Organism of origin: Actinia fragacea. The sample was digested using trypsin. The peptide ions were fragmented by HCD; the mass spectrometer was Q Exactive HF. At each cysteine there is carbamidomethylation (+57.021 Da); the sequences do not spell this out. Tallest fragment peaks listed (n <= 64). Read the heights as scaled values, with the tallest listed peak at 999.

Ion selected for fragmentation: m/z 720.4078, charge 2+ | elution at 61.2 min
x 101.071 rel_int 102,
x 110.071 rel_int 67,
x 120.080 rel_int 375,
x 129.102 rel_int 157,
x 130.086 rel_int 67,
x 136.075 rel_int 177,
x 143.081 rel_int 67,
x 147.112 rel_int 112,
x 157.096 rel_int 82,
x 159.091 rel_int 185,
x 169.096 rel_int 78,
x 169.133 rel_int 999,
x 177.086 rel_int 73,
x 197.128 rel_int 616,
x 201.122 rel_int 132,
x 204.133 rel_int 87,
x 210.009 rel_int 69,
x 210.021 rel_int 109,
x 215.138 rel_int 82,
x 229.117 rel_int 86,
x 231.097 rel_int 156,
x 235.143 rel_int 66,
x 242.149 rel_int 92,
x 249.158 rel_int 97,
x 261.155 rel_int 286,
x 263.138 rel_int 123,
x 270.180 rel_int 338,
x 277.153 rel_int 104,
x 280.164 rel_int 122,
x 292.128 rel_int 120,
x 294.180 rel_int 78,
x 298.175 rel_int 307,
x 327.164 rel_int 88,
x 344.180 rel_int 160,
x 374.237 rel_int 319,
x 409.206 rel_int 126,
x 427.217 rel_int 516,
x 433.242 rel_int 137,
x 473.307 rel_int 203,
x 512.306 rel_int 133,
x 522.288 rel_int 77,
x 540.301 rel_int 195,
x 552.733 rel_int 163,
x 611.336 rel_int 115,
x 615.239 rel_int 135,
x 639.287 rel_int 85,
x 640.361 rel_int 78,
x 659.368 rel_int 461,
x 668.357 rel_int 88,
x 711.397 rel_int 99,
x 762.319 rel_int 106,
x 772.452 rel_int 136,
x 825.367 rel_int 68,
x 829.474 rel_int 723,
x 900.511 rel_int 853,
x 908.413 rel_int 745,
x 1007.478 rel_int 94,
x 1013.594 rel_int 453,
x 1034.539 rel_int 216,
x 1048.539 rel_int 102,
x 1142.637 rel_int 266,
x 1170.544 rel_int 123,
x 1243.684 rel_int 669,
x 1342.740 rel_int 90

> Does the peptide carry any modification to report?
The answer is no.

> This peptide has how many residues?
Residues: 15.

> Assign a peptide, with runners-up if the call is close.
{"PVTELAGIGEVLGGK": "99%"}

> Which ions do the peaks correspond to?
y1 (147.112) | y2 (204.133) | y3 (261.155) | y4 (374.237) | y5 (473.307) | y7 (659.368) | y8 (772.452) | y9 (829.474) | y10 (900.511) | y11 (1013.594) | y12 (1142.637) | y13 (1243.684) | y14 (1342.740) | b2 (197.128) | b3 (298.175) | b4 (427.217) | b5 (540.301) | b6 (611.336) | b7 (668.357) | y1-H2O (129.102) | y1-NH3 (130.086) | b3-H2O (280.164) | b4-H2O (409.206) | b5-H2O (522.288) | a2 (169.133) | a3 (270.180) | a5 (512.306) | a7 (640.361) | precursor-H2O²⁺ (711.397) | internal VT (201.122) | internal EV (229.117) | internal TE (231.097) | internal LAG (242.149) | internal TEL (344.180)